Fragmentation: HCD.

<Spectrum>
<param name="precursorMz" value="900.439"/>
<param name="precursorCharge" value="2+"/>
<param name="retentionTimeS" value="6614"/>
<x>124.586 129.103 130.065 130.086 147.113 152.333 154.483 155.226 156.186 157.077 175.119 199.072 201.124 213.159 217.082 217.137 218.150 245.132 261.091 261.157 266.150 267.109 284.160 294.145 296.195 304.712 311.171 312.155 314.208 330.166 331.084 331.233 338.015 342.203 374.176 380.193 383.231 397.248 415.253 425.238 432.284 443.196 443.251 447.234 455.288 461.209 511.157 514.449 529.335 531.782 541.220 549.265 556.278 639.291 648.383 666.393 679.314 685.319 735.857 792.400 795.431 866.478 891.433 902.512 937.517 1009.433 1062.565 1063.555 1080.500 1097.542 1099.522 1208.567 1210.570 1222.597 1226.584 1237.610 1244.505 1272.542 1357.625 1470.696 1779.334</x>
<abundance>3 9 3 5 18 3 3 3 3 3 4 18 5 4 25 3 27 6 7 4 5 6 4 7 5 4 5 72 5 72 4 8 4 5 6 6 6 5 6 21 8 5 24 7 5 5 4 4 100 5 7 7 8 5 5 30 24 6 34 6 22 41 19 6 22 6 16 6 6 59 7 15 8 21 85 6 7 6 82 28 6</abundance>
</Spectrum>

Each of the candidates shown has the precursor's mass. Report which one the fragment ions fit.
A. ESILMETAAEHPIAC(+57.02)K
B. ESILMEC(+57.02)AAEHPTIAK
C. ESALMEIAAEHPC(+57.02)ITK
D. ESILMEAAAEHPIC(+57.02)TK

B; ESILMEC(+57.02)AAEHPTIAK. The b and y ion matches total 12 for A, 19 for B, 3 for C and 12 for D.

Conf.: 0.99
Interpreted peaks:
  147.113 y1 +K
  218.150 y2 +A
  331.233 y3 +I
  432.284 y4 +T
  529.335 y5 +P
  666.393 y6 +H
  795.431 y7 +E
  866.478 y8 +A
  937.517 y9 +A
  1097.542 y10 +C(+57.02)
  1226.584 y11 +E
  1357.625 y12 +M
  679.314 y12++
  1470.696 y13 +L
  735.857 y13++
  792.400 y14++ +I
  217.082 b2 +ES
  330.166 b3 +I
  443.251 b4 +L
  129.103 y1-H2O
  130.086 y1-NH3
  201.124 y2-NH3
  314.208 y3-NH3
  415.253 y4-NH3
  648.383 y6-H2O
  1208.567 y11-H2O
  199.072 b2-H2O
  312.155 b3-H2O
  425.238 b4-H2O
  556.278 b5-H2O
  685.319 b6-H2O
  891.433 precursor-H2O++
  217.137 int(LM-CO)
  245.132 int(LM)
  261.091 int(ME)
  267.109 int(EH)
  374.176 int(LME)
  383.231 int(PTIA)